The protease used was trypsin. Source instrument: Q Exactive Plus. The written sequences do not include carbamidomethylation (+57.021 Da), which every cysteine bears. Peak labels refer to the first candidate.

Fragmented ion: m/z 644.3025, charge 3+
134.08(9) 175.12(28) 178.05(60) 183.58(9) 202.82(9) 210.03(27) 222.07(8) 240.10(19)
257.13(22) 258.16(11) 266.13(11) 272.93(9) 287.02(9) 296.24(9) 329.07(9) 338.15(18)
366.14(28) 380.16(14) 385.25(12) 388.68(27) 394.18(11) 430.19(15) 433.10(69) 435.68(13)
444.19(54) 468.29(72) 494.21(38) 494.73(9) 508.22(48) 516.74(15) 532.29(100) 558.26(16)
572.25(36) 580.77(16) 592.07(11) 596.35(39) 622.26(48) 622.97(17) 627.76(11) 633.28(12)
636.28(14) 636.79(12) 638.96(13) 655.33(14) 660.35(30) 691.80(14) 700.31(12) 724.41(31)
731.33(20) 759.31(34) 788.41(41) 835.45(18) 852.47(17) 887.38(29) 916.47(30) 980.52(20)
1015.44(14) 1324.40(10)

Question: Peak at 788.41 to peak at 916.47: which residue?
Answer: The peaks are 128.06 apart, matching glutamine (Q) with residue mass 128.06.

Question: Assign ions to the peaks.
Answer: 175.12 is y1 +R; 532.29 is y4 +PIM[Oxidation]; 660.35 is y5 +Q; 788.41 is y6 +Q; 916.47 is y7 +Q; 655.33 is y10++ +HQQ; 366.14 is b3 +[Acetyl]-ADH; 183.58 is b3++; 494.21 is b4 +Q; 622.26 is b5 +Q; 759.31 is b6 +H; 380.16 is b6++; 887.38 is b7 +Q; 444.19 is b7++; 1015.44 is b8 +Q; 508.22 is b8++; 572.25 is b9++ +Q; 636.28 is b10++ +Q; 700.31 is b11++ +Q; 258.16 is y2-CH4SO; 468.29 is y4-CH4SO; 596.35 is y5-CH4SO; 724.41 is y6-CH4SO; 852.47 is y7-CH4SO; 435.68 is b7-NH3++; 627.76 is b10-NH3++; 691.80 is b11-NH3++; 338.15 is a3; 731.33 is a6; 622.97 is parent-CH4SO+++; 257.13 is internal QQ; 266.13 is internal HQ; 394.18 is internal HQQ

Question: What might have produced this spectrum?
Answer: [Acetyl]-ADHQQHQQQQQPIM[Oxidation]R
ID confidence: 0.99